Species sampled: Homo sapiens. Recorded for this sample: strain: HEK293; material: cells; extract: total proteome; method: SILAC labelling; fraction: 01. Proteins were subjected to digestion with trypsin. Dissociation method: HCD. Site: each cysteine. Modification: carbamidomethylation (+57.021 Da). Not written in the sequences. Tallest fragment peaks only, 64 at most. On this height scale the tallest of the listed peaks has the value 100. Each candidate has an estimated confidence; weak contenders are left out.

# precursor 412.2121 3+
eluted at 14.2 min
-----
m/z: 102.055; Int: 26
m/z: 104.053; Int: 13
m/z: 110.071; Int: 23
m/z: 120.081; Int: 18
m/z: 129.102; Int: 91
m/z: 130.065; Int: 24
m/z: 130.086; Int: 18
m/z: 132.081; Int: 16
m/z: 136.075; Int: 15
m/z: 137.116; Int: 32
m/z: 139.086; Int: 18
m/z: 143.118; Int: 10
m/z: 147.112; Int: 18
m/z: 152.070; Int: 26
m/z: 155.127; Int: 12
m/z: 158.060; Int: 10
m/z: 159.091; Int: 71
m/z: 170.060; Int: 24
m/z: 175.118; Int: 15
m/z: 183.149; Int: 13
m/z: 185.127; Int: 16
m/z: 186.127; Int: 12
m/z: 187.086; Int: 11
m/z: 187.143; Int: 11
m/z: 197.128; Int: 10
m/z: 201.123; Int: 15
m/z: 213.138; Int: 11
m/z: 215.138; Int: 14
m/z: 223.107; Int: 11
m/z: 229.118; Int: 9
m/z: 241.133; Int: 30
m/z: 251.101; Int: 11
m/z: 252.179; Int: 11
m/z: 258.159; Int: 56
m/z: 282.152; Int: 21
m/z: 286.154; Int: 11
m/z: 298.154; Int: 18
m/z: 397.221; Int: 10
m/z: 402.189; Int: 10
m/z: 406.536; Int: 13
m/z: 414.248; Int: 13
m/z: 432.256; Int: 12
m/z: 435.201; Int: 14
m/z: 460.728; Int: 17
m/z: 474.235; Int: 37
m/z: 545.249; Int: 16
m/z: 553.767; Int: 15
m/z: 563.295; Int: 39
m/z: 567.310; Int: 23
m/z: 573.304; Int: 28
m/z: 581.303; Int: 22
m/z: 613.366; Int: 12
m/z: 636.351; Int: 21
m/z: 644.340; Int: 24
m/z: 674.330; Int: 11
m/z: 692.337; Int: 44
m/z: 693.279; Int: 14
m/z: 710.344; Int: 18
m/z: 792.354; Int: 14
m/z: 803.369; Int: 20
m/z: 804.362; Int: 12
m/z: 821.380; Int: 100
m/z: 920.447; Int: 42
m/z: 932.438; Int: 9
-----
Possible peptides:
- KWVEEMREK (confidence 99%)
PTMs: none | Matched intensity: 46% | Measured neutral mass: 1233.614 Da | Order not shown by the fragments: R7-E8
Annotation:
821.38	y6
129.10	y1-H2O
159.09	imm. W
692.34	y5
920.45	y7
563.30	y4
102.06	imm. E
282.15	y4++
803.37	b6
130.09	y1-NH3
298.15	b2-NH3
147.11	y1
460.73	y7++
545.25	y8-NH3++
553.77	y8++
414.25	b3
406.54	parent-NH3+++
104.05	imm. M
432.26	y3
674.33	y5-H2O
397.22	b3-NH3
402.19	b6++